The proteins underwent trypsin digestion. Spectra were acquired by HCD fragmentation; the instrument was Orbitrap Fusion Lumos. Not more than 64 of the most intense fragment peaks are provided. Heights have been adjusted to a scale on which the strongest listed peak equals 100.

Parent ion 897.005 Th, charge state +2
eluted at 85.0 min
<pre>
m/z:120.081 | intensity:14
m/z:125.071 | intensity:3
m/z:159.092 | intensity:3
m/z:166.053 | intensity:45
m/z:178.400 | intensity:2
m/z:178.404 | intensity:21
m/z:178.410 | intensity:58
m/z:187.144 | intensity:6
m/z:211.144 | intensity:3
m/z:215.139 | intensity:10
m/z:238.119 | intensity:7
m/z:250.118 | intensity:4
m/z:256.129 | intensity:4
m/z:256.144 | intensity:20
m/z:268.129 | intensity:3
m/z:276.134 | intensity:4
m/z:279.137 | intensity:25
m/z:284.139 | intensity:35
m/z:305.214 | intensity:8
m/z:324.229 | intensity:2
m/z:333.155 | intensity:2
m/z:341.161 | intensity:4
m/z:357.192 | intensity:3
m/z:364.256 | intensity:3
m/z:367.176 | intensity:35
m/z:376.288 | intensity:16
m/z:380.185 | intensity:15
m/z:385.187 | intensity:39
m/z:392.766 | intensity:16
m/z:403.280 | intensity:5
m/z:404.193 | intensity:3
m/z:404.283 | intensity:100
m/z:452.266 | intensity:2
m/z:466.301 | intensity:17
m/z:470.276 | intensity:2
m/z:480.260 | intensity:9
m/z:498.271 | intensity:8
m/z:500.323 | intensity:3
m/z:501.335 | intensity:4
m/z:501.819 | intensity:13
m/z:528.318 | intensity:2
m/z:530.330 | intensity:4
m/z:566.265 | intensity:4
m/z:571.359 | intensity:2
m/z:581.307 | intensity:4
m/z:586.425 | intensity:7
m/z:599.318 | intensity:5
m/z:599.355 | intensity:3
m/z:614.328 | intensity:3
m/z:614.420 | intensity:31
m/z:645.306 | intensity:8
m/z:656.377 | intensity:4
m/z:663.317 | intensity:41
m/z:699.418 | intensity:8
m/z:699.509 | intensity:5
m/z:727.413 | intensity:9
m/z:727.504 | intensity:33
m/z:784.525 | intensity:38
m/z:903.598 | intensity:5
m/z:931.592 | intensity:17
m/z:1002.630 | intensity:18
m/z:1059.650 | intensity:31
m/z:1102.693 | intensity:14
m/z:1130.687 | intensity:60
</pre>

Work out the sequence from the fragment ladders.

The precursor appears at m/z 897.005 with charge 2+; its neutral mass is 1791.995 Da.

y ions: C-terminus first, starting mass water plus a proton (19.018):
y1 166.053: +147.035 = M(+15.99)
y2 279.137: +113.084 = L/I
y3 380.185: +101.048 = T
y4 566.265: +186.080 = W
y5 663.317: +97.052 = P
What remains between the final y ion and the whole peptide (MH+)? 1129.69 = unidentified residues

b ladder as read from the N-terminus, with a proton (1.007) as the base:
b1 404.283: +403.276 = V with the terminal +304.21
b2 501.335: +97.052 = P
b3 614.420: +113.085 = L/I
b4 727.504: +113.084 = L/I
b5 784.525: +57.021 = G
b6 931.592: +147.067 = F
b7 1002.630: +71.038 = A
b8 1059.650: +57.020 = G
b9 1130.687: +71.037 = A

For the matched peptide, (+304.21)-VPLIGFAGAPWTLM(+15.99), the calculated mass is 1791.992 Da. Note that the steps do not separate L from I.

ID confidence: 99%
Ions assigned: 166.053: y1+ +M(+15.99) | 279.137: y2+ +L | 380.185: y3+ +T | 566.265: y4+ +W | 663.317: y5+ +P | 404.283: b1+ +(+304.21)-V | 501.335: b2+ +P | 614.420: b3+ +L | 727.504: b4+ +I | 784.525: b5+ +G | 931.592: b6+ +F | 1002.630: b7+ +A | 1059.650: b8+ +G | 1130.687: b9+ +A | 215.139: y2-CH4SO+ | 599.318: y5-CH4SO+ | 645.306: y5-H2O+ | 376.288: a1+ | 586.425: a3+ | 699.509: a4+ | 903.598: a6+ | 1102.693: a9+ | 211.144: internal-PL | 256.144: internal-PW-CO | 276.134: internal-GFA | 284.139: internal-PW | 324.229: internal-PLI | 333.155: internal-GFAG | 367.176: internal-PWT-H2O | 385.187: internal-PWT | 498.271: internal-PWTL | 528.318: internal-PLIGF | 599.355: internal-PLIGFA | 120.081: immonium F | 159.092: immonium W | 305.214: cleaved tag